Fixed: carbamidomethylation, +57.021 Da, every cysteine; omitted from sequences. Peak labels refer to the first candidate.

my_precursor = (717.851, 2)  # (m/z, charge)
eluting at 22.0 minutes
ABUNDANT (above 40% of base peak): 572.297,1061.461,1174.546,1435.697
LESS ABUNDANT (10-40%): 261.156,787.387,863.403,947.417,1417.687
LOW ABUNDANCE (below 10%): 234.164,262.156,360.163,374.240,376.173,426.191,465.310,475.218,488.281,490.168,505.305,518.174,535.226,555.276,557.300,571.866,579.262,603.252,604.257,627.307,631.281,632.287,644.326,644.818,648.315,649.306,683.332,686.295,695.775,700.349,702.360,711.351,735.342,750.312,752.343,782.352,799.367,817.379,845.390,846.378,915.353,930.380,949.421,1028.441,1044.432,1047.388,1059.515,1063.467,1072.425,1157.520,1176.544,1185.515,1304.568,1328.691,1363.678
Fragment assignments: y3 376.17; y5 572.30; y6 700.35; y7 787.39; y8 947.42; y9 1061.46; y10 1174.55; y11^2+ 644.33; b2 261.16; b3 374.24; b4 488.28; b5 648.32; b6 735.34; b7 863.40; b9 1059.52; y5-NH3 555.28; y6-NH3 683.33; y8-NH3 930.38; y9-NH3 1044.43; y10-NH3 1157.52; y10-NH3^2+ 579.26; b5-NH3 631.28; b7-H2O 845.39; b7-NH3 846.38; PVND internal 426.19; NCSQ internal 490.17
Best hit: FIINCSQPVNDK [99%]
Elemental formula: C62H99N17O20S; Monoisotopic mass: 1433.6973 Da; Explained intensity: 68%; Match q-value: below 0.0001; Organism: Periconia digitata; Measured neutral mass: 1433.687 Da

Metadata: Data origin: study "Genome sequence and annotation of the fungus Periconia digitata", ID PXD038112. organism=Periconia digitata. Sample conditions: strain: Y3 (CNCM I-4278); material: mycelium. Protein digestion was performed with trypsin. Instrument for these spectra: timsTOF Pro.